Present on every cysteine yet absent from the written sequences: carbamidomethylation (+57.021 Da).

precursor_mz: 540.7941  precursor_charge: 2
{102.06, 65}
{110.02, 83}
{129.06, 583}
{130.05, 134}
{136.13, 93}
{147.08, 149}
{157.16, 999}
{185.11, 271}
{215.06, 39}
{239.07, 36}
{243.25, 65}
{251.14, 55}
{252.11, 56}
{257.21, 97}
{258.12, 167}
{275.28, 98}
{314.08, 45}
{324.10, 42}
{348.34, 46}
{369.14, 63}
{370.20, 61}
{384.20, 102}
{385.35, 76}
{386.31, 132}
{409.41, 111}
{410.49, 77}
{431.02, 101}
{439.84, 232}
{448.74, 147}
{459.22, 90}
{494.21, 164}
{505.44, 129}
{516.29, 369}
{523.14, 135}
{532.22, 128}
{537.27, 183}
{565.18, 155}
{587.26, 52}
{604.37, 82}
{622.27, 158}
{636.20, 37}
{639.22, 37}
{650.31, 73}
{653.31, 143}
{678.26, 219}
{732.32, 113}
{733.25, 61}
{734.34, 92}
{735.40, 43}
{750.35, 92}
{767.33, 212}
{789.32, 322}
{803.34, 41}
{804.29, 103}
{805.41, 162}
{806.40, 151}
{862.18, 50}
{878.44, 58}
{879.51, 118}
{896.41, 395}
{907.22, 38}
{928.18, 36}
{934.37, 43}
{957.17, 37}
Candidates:
1. ALENHLQQK (99%)
Elemental formula: C46H77N15O15
Theoretical neutral mass: 1079.5724 Da
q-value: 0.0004
Order not shown by the fragments: none
Interpreted peaks: 147.08 [y1], 516.29 [y4], 653.31 [y5], 767.33 [y6], 384.20 [y6^2], 896.41 [y7], 448.74 [y7^2], 505.44 [y8^2], 185.11 [b2], 314.08 [b3], 565.18 [b5], 678.26 [b6], 806.40 [b7], 934.37 [b8], 129.06 [y1-H2O], 257.21 [y2-H2O], 258.12 [y2-NH3], 636.20 [y5-NH3], 750.35 [y6-NH3], 878.44 [y7-H2O], 439.84 [y7-H2O^2], 789.32 [b7-NH3], 157.16 [a2], 537.27 [a5], 650.31 [a6], 110.02 [Imm-H]

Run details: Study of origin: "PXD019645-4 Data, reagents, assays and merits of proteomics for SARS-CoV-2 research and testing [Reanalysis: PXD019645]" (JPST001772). Spectral libraries for DIA and PRM assays of viral proteins were also generated. Digestion was done with trypsin. MS/MS acquired on Orbitrap Fusion Lumos. The fragment scans are low resolution (about ±0.5 m/z).